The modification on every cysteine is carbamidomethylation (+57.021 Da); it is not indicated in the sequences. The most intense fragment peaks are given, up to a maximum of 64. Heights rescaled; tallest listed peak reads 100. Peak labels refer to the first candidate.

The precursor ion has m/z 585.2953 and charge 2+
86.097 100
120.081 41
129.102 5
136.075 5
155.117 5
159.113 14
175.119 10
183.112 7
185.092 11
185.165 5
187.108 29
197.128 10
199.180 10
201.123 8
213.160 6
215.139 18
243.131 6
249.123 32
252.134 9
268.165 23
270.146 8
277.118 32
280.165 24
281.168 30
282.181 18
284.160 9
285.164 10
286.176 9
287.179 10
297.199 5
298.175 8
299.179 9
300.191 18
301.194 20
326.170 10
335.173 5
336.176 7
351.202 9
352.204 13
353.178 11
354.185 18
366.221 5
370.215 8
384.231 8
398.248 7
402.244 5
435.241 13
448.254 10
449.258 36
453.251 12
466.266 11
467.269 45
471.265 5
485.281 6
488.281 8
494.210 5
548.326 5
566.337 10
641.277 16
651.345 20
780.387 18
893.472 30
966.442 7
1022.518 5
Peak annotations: 86.097 [imm L/I], 120.081 [imm F], 136.075 [imm Y], 175.119 [y1], 249.123 [a2], 277.118 [b2], 488.281 [y4], 651.345 [y5], 780.387 [y6], 893.472 [y7], 1022.518 [y8]
Peptide: FELEYALER
How sure: high
Molecular formula: C54H80N12O17
Theoretical neutral mass: 1168.5764 Da
Mass error: -0.3 ppm
Matched intensity: 32%
Backbone bonds with an ion: 6 of 8
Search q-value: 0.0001
Stretches of unproven order: A6-E8

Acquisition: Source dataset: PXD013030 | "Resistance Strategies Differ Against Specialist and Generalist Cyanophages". Sample conditions: organism: Synechococcus; treatment: uninfected. Digestion enzyme: trypsin. Spectra were acquired by HCD fragmentation; the instrument was Q Exactive.